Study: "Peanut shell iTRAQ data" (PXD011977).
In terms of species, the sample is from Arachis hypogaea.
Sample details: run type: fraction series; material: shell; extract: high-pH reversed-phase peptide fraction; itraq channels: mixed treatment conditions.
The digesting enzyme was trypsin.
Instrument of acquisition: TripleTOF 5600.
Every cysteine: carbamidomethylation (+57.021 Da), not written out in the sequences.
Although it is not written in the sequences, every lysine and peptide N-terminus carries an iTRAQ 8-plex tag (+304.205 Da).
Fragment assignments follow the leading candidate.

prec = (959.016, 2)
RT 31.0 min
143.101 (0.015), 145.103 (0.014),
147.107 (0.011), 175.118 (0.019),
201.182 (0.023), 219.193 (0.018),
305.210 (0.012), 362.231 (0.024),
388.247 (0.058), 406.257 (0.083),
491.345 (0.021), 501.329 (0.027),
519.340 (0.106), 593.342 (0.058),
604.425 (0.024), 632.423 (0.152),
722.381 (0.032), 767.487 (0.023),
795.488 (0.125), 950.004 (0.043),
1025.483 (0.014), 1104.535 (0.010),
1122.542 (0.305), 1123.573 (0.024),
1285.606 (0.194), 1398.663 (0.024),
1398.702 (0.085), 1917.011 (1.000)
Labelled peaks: 175.118: y1 | 305.210: cleaved tag | 406.257: b1 | 491.345: a2 | 501.329: b2-H2O | 519.340: b2 | 593.342: y5 | 604.425: a3 | 632.423: b3 | 722.381: y6 | 795.488: b4 | 950.004: prec-H2O++ | 1025.483: y9 | 1104.535: y10-H2O | 1122.542: y10 | 1285.606: y11 | 1398.702: y12 | 1917.011: prec
Possible sequences:
- TLLYPSSEEGLTFR | secure, 99%
Elemental formula: C80[13C]7H137N20[15N]O27
Theoretical neutral mass: 1916.0198 Da
Backbone bonds with an ion: 8 of 13
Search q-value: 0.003